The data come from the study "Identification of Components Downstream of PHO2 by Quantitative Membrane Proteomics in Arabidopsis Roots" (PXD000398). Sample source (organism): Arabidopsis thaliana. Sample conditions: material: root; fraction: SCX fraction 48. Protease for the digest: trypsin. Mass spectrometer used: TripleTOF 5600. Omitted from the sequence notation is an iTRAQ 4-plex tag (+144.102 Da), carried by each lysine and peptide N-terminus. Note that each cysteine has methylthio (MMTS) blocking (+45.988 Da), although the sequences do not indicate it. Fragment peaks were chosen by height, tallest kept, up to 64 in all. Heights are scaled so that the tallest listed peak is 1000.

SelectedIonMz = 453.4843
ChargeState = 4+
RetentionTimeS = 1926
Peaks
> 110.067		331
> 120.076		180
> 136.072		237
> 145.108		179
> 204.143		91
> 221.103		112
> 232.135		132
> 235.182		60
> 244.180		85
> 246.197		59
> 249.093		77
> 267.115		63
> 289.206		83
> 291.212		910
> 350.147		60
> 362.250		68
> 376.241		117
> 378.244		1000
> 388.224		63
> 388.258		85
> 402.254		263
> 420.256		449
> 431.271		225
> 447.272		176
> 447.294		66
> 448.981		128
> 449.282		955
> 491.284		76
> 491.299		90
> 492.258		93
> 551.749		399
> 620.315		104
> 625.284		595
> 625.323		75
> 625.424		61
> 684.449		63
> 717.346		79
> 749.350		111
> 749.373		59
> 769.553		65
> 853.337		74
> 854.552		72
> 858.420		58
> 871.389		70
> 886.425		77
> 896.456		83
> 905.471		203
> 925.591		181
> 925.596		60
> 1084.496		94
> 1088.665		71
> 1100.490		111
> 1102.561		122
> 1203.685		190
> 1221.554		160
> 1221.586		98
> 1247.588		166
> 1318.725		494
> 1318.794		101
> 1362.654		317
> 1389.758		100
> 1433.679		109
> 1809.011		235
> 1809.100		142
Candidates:
1. SPYQEHTDFLASK	secure
Modifications: only the fixed ones
Theoretical neutral mass: 1809.9141 Da
Matched intensity: 48%
Bonds covered: 9 of 12
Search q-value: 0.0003
Observed mass: 1809.908 Da
Identified fragments:
378.244 → y2
449.282 → y3
291.212 → y1
625.284 → b9^2
551.749 → b8^2
1362.654 → b10
431.271 → y3-H2O
145.108 → cleaved tag
448.981 → precursor-H2O^4
749.350 → b5
1433.679 → b11
620.315 → b4
1084.496 → b8-H2O
492.258 → b3
204.143 → a1
717.346 → b11^2
886.425 → b6
858.420 → a6